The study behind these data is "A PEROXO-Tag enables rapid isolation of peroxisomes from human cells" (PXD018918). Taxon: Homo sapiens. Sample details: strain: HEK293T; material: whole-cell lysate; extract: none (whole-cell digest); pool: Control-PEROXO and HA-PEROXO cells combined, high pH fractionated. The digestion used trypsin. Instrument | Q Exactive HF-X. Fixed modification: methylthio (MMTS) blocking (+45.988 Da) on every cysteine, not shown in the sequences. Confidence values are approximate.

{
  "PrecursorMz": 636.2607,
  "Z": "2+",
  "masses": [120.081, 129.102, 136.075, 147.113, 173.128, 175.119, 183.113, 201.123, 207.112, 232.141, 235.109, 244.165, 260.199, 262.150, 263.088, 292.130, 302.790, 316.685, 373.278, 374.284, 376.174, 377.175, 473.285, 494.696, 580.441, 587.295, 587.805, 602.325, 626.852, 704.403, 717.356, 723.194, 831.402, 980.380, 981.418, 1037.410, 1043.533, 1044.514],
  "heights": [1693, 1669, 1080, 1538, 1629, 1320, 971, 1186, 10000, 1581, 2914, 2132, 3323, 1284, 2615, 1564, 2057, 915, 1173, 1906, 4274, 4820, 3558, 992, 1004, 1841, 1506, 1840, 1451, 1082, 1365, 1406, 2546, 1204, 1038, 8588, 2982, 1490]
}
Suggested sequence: SFGCNDEGALGR
Estimated confidence: 99%
Modified residues: only the fixed ones
Formula: C50H78N16O19S2
Source protein: Regulator of chromosome condensation (RCC1, P18754)
Termini: one end was not made by the enzyme
Order not shown by the fragments: S1-F2, G8-L10
Assigned peaks: 120.081 (imm(F)) | 175.119 (y1) | 207.112 (a2) | 232.141 (y2) | 235.109 (b2) | 292.130 (b3) | 473.285 (y5) | 602.325 (y6) | 717.356 (y7) | 831.402 (y8) | 980.380 (y9) | 1037.410 (y10)